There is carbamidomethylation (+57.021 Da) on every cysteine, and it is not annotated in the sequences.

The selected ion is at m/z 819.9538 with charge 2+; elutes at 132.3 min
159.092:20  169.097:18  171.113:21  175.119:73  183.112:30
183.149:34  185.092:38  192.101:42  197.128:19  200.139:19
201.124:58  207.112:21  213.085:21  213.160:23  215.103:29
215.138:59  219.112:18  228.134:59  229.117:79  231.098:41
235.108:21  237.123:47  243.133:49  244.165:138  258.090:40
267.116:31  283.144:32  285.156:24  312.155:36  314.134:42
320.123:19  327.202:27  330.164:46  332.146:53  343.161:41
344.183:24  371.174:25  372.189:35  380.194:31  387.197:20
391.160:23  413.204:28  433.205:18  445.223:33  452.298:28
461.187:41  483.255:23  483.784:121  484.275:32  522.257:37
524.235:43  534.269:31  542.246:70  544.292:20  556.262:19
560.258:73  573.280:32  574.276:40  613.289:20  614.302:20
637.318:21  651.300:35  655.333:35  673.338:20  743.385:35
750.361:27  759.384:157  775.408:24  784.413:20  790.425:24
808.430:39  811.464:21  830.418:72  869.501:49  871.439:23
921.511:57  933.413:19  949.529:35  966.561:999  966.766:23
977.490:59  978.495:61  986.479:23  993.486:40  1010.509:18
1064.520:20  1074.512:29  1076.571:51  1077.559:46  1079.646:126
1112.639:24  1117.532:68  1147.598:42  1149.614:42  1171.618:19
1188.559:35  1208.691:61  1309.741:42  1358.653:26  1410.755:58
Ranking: {"VETTEIPPIEEILR": "99%"}
PTMs: none
Molecular formula: C73H123N17O25
Theoretical neutral mass: 1637.8876 Da
Error: +3.3 ppm
Share of listed intensity explained: 43%
From protein: Chaperone protein DnaJ 2 (dnaJ2, O66921)
Location: 85-98
Species: Aquifex aeolicus
Measured neutral mass: 1637.893 Da
Order taken from the database: V1-E2, P8-L13
What each peak is:
175.119	y1
201.124	a2
229.117	b2
312.155	b3-H2O
314.134	int. ETT-H2O
330.164	b3
332.146	int. ETT
344.183	int. TEI
413.204	b4-H2O
461.187	int. ETTE
483.784	y8++
542.246	b5-H2O
560.258	b5
655.333	b6-H2O
673.338	b6
869.501	y7
949.529	y8-NH3
966.561	y8
1079.646	y9
1208.691	y10
1309.741	y11

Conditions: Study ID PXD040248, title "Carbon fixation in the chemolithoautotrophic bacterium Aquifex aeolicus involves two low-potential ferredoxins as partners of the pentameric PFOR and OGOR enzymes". The origin of the sample is Aquifex aeolicus. Experimental condition: strain: VF5; material: cells; medium: SME mineral medium with H2/CO2 and thiosulfate; time: late exponential phase; extract: soluble fraction. The protease here was trypsin. The mass spectrometer used was Q Exactive, with HCD as the fragmentation method.